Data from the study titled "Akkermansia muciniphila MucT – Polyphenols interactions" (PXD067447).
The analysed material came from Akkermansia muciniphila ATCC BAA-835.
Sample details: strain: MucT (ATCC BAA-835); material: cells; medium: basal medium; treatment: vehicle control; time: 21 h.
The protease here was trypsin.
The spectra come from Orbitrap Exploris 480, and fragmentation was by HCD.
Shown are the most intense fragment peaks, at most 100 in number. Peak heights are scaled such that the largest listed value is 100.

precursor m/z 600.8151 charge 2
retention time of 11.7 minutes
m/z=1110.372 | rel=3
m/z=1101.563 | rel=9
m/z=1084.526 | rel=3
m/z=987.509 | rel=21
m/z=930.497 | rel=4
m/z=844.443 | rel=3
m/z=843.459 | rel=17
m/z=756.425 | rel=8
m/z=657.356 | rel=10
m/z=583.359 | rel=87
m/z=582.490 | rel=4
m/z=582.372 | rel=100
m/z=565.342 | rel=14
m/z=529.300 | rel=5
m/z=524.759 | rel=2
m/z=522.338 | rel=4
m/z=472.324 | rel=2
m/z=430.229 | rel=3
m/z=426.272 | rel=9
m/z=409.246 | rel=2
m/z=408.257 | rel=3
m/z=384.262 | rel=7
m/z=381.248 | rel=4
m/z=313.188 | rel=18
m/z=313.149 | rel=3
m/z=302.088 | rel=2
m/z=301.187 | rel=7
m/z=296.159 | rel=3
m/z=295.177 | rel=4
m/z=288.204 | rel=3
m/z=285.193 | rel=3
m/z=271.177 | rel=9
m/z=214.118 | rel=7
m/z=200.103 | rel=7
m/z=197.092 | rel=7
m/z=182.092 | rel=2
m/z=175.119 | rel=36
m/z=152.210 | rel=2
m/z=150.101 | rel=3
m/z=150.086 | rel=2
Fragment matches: 197.092 = b2-NH3+, 214.118 = b2+, 301.187 = y3+, 430.229 = y4+, 529.300 = y5+, 657.356 = y6+, 756.425 = y7+, 843.459 = y8+, 930.497 = y9+, 987.509 = y10+, 1084.526 = y11-NH3+, 1101.563 = y11+
Call: VNGSSVQVEGPK (99%)
PTMs: none
Formula: C50H85N15O19
Error: +0.9 ppm
Bonds covered: 9 of 11
Protein: Large ribosomal subunit protein uL6 (rplF, B2UQM5)
Protein positions: 19-30
Species: Akkermansia muciniphila